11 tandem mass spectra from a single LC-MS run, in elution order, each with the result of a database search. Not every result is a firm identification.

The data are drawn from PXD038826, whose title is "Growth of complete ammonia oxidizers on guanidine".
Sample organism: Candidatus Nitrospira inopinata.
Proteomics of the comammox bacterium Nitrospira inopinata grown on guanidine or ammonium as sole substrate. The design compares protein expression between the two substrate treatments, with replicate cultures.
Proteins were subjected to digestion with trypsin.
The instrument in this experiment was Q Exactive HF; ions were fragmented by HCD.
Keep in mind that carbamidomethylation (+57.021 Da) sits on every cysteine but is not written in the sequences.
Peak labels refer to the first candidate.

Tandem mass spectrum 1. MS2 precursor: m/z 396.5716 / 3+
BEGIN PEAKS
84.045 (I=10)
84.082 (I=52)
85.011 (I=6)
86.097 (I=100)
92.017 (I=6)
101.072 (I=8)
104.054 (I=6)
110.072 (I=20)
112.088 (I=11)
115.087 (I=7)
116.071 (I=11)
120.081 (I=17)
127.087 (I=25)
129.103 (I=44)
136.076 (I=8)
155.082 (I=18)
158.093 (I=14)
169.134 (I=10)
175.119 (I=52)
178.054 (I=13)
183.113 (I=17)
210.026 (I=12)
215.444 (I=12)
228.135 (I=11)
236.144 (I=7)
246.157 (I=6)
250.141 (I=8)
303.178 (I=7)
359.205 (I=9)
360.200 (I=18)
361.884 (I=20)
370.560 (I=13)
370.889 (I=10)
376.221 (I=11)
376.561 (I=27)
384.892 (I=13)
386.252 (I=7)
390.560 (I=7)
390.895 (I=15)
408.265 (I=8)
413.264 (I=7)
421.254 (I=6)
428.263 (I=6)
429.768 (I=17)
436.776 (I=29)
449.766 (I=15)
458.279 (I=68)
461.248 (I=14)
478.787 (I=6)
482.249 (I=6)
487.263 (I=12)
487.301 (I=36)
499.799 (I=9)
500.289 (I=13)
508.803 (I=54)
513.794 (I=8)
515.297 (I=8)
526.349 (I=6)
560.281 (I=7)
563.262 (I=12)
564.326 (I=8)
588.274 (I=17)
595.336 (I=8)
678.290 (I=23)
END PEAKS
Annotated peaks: 84.045 = Imm-E-H2O, 86.097 = Imm-L/I, 112.088 = Imm-R-NH3, 158.093 = y1-NH3, 175.119 = y1, 250.141 = b4++, 360.200 = y4, 461.248 = y5, 482.249 = b4-NH3, 515.297 = y10++, 595.336 = b5-NH3
Peptide call: RGREIITAGGR picked at isotope +2
Reliability: favoured, 70%
Not ruled out: anything else [outside chance, 30%]

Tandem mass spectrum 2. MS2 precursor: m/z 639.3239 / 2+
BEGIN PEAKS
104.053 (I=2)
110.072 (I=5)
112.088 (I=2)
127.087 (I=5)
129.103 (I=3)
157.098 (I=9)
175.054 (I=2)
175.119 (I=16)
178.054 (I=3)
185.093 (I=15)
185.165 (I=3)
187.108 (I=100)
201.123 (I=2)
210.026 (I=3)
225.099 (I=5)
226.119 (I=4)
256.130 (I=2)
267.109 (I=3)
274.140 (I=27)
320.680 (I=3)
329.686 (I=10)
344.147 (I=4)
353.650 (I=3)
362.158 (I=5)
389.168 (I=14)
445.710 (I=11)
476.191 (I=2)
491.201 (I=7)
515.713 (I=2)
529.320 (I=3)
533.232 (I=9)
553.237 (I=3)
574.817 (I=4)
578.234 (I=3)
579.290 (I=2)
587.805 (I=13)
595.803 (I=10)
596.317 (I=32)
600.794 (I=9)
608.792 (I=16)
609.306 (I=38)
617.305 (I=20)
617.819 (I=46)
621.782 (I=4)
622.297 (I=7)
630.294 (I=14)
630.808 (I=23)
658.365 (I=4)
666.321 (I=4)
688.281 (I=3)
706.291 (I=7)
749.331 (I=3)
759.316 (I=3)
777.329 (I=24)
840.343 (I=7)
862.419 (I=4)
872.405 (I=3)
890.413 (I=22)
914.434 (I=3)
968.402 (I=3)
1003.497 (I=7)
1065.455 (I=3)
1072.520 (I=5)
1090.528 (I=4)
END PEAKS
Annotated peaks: 110.072 = Imm-H, 157.098 = int. SP-CO, 185.093 = int. SP, 187.108 = y2, 201.123 = int. IS, 225.099 = b2, 256.130 = y3-H2O, 267.109 = int. HE, 274.140 = y3, 344.147 = b3-H2O, 353.650 = b6++, 362.158 = b3, 389.168 = b7++, 445.710 = b8++, 491.201 = b4, 578.234 = b5, 688.281 = b6-H2O, 706.291 = b6, 749.331 = a7, 759.316 = b7-H2O, 777.329 = b7, 862.419 = a8, 872.405 = b8-H2O, 890.413 = b8, 1003.497 = b9, 1072.520 = b10-H2O, 1090.528 = b10
Peptide call: SHHESQALISPA picked at isotope +1
Reliability: secure, 99%
Modified residues: none
Stretches of unproven order: S1-H2, P11-A12

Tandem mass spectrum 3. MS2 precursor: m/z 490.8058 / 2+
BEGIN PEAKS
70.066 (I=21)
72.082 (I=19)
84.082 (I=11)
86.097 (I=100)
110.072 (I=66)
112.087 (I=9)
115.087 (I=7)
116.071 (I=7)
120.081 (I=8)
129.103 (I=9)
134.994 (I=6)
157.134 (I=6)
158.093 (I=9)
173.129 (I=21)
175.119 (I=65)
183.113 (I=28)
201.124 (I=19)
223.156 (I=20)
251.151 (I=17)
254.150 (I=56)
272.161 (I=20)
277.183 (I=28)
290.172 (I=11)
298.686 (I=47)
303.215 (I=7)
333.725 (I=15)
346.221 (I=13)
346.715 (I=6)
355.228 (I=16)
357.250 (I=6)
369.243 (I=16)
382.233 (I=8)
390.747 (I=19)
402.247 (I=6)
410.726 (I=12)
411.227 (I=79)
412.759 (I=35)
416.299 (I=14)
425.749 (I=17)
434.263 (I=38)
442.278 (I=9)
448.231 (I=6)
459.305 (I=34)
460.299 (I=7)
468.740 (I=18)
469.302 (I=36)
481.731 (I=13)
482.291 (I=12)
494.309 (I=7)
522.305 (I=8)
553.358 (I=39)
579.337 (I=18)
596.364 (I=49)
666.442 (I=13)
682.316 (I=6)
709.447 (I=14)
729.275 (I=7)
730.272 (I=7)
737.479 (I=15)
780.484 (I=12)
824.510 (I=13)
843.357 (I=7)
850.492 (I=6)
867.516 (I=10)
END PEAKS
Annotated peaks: 86.097 = Imm-L/I, 110.072 = Imm-H, 112.087 = Imm-R-NH3, 158.093 = y1-NH3, 173.129 = a2, 175.119 = y1, 183.113 = b2-H2O, 201.124 = b2, 223.156 = int. LH-CO, 251.151 = int. LH, 254.150 = b3-H2O, 272.161 = b3, 290.172 = y4-NH3++, 298.686 = y4++, 346.221 = y2, 346.715 = y5-NH3++, 355.228 = y5++, 382.233 = y6-NH3++, 390.747 = y6++, 425.749 = y7-NH3++, 434.263 = y7++, 442.278 = y3-NH3, 459.305 = y3, 482.291 = parent-NH3++, 494.309 = a5, 522.305 = b5, 579.337 = y4-NH3, 596.364 = y4, 709.447 = y5, 780.484 = y6, 850.492 = y7-NH3, 867.516 = y7
Peptide call: LSALHIK[Carbamyl]R
Reliability: probable, 85%
Not ruled out: anything else [outside chance, 15%]
Modified residues: carbamylation on K7
Stretches of unproven order: none

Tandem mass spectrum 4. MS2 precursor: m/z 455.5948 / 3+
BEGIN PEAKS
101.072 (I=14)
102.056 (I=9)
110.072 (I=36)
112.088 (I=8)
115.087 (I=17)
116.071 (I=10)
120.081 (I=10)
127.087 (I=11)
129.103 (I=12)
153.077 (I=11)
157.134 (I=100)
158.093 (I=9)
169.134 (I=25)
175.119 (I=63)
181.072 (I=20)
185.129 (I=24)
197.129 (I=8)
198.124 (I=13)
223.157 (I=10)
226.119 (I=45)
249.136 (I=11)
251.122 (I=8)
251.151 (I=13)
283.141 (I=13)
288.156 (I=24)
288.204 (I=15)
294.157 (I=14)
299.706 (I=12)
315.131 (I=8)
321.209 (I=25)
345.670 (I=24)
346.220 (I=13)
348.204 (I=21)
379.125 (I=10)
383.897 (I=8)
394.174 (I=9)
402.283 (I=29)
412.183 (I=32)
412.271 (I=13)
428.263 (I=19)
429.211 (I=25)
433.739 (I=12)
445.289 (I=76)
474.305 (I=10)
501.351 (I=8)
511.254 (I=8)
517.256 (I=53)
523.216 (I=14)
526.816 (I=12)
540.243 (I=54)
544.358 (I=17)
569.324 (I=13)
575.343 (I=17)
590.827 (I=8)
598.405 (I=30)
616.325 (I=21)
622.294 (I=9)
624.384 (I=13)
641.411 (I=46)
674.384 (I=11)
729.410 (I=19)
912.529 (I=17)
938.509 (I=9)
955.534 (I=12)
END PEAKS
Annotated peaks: 101.072 = Imm-Q, 102.056 = Imm-E, 112.088 = Imm-R-NH3, 157.134 = a2, 158.093 = y1-NH3, 175.119 = y1, 185.129 = b2, 283.141 = int. PQG, 315.131 = int. QGE, 321.209 = y5++, 346.220 = y2, 412.183 = int. PQGE, 428.263 = y3-NH3, 445.289 = y3, 540.243 = int. PQGEQ, 544.358 = y4, 590.827 = y10++, 624.384 = y5-NH3, 641.411 = y5, 938.509 = y8-NH3, 955.534 = y8
Peptide call: AIPQGEQPVVK[Carbamyl]R
Reliability: probable, 90%
Modified residues: carbamylation on K11
Stretches of unproven order: A1-I2, P3-Q4, G5-Q7

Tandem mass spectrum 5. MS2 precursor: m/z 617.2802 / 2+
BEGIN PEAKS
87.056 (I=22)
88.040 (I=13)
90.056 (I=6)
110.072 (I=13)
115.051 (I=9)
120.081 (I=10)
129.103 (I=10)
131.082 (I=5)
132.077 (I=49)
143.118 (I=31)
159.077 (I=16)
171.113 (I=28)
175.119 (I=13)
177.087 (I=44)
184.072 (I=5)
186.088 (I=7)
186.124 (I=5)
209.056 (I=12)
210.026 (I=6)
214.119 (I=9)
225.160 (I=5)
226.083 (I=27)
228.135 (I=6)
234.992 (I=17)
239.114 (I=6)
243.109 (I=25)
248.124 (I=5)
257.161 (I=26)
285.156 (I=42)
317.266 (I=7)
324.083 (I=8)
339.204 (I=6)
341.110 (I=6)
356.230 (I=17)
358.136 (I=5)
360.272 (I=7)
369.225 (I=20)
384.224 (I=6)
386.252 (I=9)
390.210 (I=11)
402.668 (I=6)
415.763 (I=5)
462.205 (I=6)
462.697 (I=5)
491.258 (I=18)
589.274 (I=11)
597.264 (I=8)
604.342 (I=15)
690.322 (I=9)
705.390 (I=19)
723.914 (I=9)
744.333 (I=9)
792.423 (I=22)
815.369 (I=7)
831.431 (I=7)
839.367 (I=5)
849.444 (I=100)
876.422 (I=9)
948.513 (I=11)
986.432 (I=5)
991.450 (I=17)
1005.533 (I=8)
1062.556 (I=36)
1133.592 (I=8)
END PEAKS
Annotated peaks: 87.056 = a1, 88.040 = Imm-D, 90.056 = y1, 110.072 = Imm-H, 120.081 = Imm-F, 159.077 = y2-H2O, 177.087 = y2, 226.083 = b2-NH3, 243.109 = b2, 248.124 = y3, 341.110 = b3-NH3, 358.136 = b3, 589.274 = y6, 690.322 = y7, 839.367 = b8, 876.422 = y9, 986.432 = b9, 991.450 = y10
Peptide call: NQDSVTHGFASA
Reliability: secure, 99%
Modified residues: none
Stretches of unproven order: N1-Q2, S4-V5, H7-G8

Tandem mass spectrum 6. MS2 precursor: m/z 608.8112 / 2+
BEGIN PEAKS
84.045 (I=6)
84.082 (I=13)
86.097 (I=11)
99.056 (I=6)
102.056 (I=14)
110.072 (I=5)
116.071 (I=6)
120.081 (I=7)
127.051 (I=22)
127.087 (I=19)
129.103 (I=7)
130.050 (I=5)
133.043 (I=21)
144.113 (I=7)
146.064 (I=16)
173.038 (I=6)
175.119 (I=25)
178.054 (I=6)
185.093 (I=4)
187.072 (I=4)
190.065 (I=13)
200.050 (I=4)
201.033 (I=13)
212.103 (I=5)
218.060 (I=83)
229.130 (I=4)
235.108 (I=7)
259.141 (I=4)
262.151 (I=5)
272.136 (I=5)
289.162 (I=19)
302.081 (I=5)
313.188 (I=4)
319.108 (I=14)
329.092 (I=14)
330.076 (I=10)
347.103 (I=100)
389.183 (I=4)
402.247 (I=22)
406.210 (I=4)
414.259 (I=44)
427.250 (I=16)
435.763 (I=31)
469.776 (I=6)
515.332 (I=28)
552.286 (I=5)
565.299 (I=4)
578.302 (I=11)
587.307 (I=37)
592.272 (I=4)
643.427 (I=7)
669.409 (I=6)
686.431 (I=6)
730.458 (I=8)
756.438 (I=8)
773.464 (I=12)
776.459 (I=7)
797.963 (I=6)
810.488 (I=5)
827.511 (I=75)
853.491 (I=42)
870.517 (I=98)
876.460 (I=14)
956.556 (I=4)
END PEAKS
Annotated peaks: 84.045 = Imm-E-H2O, 86.097 = Imm-L/I, 102.056 = Imm-E, 133.043 = a1, 175.119 = y1, 185.093 = int. PS, 187.072 = int. GE, 190.065 = a2, 200.050 = b2-H2O, 218.060 = b2, 259.141 = int. SK[Carbamyl], 272.136 = y2-NH3, 289.162 = y2, 319.108 = a3, 329.092 = b3-H2O, 347.103 = b3, 402.247 = y3, 427.250 = y7-NH3++, 435.763 = y7++, 515.332 = y4, 669.409 = y5-NH3, 686.431 = y5, 756.438 = y6-NH3, 773.464 = y6, 853.491 = y7-NH3, 870.517 = y7
Peptide call: CGEPSK[Carbamyl]LINR
Reliability: probable, 90%
Modified residues: carbamylation on K6
Stretches of unproven order: C1-G2

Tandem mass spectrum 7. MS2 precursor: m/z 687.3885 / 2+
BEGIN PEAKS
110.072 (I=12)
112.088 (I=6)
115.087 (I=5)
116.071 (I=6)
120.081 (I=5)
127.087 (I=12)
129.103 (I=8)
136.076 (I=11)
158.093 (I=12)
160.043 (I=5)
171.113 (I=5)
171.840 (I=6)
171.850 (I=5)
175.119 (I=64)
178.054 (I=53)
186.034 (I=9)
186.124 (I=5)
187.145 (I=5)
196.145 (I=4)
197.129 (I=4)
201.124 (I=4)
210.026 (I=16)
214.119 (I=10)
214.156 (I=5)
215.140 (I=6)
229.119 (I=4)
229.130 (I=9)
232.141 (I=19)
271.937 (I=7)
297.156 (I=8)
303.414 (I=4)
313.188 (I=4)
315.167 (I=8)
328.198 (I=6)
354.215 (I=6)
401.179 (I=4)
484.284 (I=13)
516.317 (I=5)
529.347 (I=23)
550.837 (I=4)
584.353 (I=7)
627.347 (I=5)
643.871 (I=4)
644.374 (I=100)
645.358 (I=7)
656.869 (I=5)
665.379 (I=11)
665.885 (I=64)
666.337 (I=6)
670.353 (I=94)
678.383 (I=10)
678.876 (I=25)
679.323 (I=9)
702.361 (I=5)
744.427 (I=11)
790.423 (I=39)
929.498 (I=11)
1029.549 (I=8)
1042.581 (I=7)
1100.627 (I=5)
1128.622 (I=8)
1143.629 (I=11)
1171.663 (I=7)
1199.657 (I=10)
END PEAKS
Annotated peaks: 112.088 = Imm-R-NH3, 136.076 = Imm-Y, 158.093 = y1-NH3, 175.119 = y1, 186.124 = a2, 214.119 = b2, 229.130 = y2-NH3, 297.156 = b3-H2O, 315.167 = b3, 328.198 = y3-NH3, 584.353 = b5, 678.383 = parent-H2O++, 678.876 = parent-NH3++, 790.423 = y7, 929.498 = y8-NH3, 1029.549 = b9, 1042.581 = y9-NH3, 1100.627 = a10, 1128.622 = b10, 1143.629 = y10-NH3, 1171.663 = a11, 1199.657 = b11
Peptide call: [Carbamyl]-AVTLRPNYAVAR
Reliability: probable, 85%
Not ruled out: anything else [outside chance, 15%]
Modified residues: carbamylation on the N-terminus
Stretches of unproven order: A1-V2, L4-R5, P6-A9

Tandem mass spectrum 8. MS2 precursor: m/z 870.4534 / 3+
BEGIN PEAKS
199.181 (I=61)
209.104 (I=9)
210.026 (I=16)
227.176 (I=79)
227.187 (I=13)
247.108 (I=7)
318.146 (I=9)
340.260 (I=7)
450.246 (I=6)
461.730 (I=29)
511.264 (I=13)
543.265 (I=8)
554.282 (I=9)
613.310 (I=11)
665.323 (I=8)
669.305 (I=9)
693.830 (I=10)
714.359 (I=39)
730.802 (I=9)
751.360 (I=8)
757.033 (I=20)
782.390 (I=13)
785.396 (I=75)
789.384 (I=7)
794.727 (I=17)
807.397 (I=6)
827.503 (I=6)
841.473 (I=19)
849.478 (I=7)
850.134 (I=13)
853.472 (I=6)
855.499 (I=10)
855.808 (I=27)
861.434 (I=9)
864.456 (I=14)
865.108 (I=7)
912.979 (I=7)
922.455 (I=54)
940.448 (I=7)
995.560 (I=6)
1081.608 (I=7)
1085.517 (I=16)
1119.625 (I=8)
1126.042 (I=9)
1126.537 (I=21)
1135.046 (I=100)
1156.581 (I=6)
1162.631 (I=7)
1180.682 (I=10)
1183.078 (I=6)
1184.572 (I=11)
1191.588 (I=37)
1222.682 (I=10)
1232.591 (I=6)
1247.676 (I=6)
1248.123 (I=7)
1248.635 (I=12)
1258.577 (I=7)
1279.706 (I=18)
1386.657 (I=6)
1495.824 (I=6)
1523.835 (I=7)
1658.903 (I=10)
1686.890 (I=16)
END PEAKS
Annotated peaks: 199.181 = a2, 209.104 = int. HA, 227.176 = b2, 340.260 = b3, 450.246 = y4, 461.730 = y8++, 543.265 = y9++, 613.310 = y5, 665.323 = y11++, 693.830 = y12++, 714.359 = y6, 757.033 = y20+++, 785.396 = y7, 794.727 = y21+++, 807.397 = y14++, 849.478 = b8-NH3, 922.455 = y8, 995.560 = b9, 1085.517 = y9, 1126.042 = y20-H2O++, 1126.537 = y20-NH3++, 1135.046 = y20++, 1183.078 = y21-NH3++, 1191.588 = y21++, 1222.682 = b11, 1232.591 = y10, 1248.123 = y22++, 1248.635 = y22++ M+1, 1279.706 = b12, 1386.657 = y12, 1495.824 = a14, 1523.835 = b14, 1658.903 = a15, 1686.890 = b15
Peptide call: LLLPSERGELNGPFYHATYAGFR picked at isotope +1
Reliability: secure, 99%
Modified residues: none
Stretches of unproven order: P4-E9, L10-N11, A20-R23

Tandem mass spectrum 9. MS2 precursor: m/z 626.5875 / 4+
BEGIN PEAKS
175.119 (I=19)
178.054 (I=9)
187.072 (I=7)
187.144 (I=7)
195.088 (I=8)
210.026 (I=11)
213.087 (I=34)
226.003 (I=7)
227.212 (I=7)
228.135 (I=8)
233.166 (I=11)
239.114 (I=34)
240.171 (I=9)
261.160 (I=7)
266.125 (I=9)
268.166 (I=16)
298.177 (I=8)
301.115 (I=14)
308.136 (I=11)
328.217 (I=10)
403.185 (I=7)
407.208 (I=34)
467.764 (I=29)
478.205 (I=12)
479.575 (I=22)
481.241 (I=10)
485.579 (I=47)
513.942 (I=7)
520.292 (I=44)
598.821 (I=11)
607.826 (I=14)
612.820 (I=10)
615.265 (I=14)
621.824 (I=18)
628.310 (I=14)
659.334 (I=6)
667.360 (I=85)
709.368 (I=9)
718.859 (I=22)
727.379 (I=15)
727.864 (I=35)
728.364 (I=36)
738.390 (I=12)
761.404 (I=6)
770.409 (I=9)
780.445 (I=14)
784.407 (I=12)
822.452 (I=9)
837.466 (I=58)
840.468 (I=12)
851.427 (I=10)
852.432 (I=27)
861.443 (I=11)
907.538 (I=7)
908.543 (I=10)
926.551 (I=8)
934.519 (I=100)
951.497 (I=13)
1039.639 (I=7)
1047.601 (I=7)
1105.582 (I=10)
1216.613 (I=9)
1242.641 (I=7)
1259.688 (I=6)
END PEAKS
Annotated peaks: 175.119 = y1, 195.088 = int. HG, 213.087 = int. PD, 233.166 = int. IF-CO, 239.114 = b2, 261.160 = int. IF, 266.125 = int. HGA, 268.166 = int. IPG, 403.185 = int. HGAH, 407.208 = y3, 467.764 = y8++, 481.241 = b4, 485.579 = b13+++, 520.292 = y4, 612.820 = b11-H2O++, 621.824 = b11++, 628.310 = b5, 667.360 = y5, 709.368 = b6-H2O, 718.859 = b13-H2O++, 727.379 = b6, 727.864 = b13++, 728.364 = b13++ M+1, 780.445 = y6, 784.407 = b14++, 822.452 = b7-H2O, 837.466 = y7, 840.468 = b7, 852.432 = b16-H2O++, 861.443 = b16++, 934.519 = y8, 1047.601 = y9, 1105.582 = b10, 1242.641 = b11, 1259.688 = y11
Peptide call: HTIEFVLHGAHPDIPGIFITMR picked at isotope +2
Reliability: secure, 99%
Modified residues: none
Stretches of unproven order: H1-T2, I3-E4, H8-A10, P12-D13, T20-M21

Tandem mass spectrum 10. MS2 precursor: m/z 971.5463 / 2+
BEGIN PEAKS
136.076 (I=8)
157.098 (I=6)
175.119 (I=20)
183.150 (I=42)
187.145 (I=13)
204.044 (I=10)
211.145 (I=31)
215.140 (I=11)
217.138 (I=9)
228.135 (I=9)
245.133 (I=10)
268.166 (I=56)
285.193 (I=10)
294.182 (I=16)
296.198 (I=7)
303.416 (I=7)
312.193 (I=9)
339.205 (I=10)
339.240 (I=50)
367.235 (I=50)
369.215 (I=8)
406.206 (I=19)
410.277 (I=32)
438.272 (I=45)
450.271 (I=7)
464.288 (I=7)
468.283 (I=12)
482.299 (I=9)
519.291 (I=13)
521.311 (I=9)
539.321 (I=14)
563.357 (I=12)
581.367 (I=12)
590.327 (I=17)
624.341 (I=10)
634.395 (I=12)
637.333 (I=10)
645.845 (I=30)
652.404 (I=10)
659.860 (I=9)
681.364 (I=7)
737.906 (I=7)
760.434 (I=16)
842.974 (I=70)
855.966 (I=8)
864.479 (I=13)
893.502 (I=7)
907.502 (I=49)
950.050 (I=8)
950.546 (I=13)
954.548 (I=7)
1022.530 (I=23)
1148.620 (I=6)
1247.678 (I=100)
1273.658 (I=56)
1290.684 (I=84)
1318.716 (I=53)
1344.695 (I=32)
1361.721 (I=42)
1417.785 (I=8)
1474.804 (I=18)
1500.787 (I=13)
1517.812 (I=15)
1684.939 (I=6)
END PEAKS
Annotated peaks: 157.098 = int. GV, 175.119 = y1, 183.150 = int. PL-CO, 187.145 = a2, 211.145 = int. PL, 215.140 = b2, 228.135 = int. GVA, 268.166 = int. PLG, 294.182 = b3-H2O, 312.193 = b3, 367.235 = int. PLGV, 369.215 = int. TPLG, 406.206 = y4, 438.272 = int. PLGVA, 464.288 = b5-H2O, 482.299 = b5, 519.291 = y5, 563.357 = b6-H2O, 581.367 = b6, 590.327 = y6, 634.395 = b7-H2O, 637.333 = y12-NH3++, 645.845 = y12++, 652.404 = b7, 681.364 = y13++, 760.434 = y8, 855.966 = y17-NH3++, 864.479 = y17++, 907.502 = y9, 1022.530 = y10, 1273.658 = y12-NH3, 1290.684 = y12, 1344.695 = y13-NH3, 1361.721 = y13, 1500.787 = y15-NH3, 1517.812 = y15
Peptide call: ITPLGVAPK[Carbamyl]DFGLALGSSR
Reliability: probable, 90%
Modified residues: carbamylation on K9
Stretches of unproven order: I1-T2, P8-K9, G12-L13, G16-S18

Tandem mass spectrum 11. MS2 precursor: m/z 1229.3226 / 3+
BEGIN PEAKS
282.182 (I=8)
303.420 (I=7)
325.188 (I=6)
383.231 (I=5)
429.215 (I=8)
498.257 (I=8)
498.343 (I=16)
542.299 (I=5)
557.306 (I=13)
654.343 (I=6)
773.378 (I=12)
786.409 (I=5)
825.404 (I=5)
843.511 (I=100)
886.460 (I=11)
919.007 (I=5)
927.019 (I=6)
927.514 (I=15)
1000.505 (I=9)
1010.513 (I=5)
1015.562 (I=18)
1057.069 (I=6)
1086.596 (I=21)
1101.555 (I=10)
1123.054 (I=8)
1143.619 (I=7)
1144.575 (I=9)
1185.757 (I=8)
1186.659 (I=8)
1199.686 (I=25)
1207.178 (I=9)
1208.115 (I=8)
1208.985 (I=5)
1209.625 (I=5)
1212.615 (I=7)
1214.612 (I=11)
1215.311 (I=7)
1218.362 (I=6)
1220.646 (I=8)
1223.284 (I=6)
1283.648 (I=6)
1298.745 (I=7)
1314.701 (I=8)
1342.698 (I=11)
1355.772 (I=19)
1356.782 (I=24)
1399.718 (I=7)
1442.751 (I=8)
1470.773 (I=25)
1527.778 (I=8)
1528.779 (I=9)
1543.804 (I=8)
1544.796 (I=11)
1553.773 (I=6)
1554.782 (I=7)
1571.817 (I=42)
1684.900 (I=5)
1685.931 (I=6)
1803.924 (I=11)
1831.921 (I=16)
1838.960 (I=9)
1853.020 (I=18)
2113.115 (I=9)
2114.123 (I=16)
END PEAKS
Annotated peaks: 282.182 = int. PAL, 383.231 = int. PALT, 429.215 = int. PYPA, 498.257 = int. PALTN[Deamidated], 498.343 = y4, 542.299 = int. PYPAL, 557.306 = b5, 773.378 = b7, 786.409 = b15++, 843.511 = y7, 886.460 = b8, 927.019 = y18++, 927.514 = y18++ M+1, 1000.505 = b9, 1015.562 = y9, 1057.069 = b20++, 1086.596 = y10, 1101.555 = b10, 1199.686 = y11, 1298.745 = y12, 1314.701 = a12, 1342.698 = b12, 1355.772 = y13, 1356.782 = y13 M+1, 1399.718 = b13, 1470.773 = b14, 1543.804 = a15, 1544.796 = a15 M+1, 1553.773 = b15-H2O, 1554.782 = b15-NH3, 1571.817 = b15, 1803.924 = a17, 1831.921 = b17, 1853.020 = y18, 2113.115 = b20, 2114.123 = b20 M+1
Peptide call: TDRAISELNTQLGATPYPALTN[Deamidated]GVLAGDPFTPILR picked at isotope +2
Reliability: probable, 90%
Modified residues: deamidation on N22
Stretches of unproven order: T1-I5, S6-E7, Q11-L12, P16-Y17, P18-L20, T21-N22, G27-D28, P29-T31, P32-R35